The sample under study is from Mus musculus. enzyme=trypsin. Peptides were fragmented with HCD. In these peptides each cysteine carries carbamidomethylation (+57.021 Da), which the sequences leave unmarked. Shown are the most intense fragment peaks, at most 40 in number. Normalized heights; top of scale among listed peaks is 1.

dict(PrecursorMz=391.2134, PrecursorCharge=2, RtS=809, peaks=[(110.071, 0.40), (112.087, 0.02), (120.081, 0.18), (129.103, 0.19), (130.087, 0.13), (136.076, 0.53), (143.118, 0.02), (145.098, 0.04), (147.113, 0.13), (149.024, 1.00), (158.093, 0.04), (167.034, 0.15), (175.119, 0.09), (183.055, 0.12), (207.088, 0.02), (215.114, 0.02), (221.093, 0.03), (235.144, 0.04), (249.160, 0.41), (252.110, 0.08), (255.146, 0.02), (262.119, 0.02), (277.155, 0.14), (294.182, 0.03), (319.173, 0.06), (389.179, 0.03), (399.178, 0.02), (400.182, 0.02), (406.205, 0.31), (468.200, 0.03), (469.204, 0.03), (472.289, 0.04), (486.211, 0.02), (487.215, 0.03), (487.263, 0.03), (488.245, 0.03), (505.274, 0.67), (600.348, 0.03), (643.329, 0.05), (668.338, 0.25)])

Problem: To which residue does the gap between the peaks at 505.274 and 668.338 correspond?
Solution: gap=163.064; residue=tyrosine (Y); residue mass=163.063

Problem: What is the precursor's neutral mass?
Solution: First m/z − 1.00728, then × 2: 780.412 Da.

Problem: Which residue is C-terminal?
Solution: Arginine, i.e. R.

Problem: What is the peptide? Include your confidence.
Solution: LYVSSGR, 0.99

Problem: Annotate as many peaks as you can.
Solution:
505.274: y5
136.076: imm Y
249.160: a2
406.205: y4
668.338: y6
277.155: b2
175.119: y1
319.173: y3
158.093: y1-NH3
487.263: y5-H2O
389.179: y4-NH3
488.245: y5-NH3
215.114: y2-NH3
112.087: imm R-NH3

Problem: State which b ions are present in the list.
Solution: b2.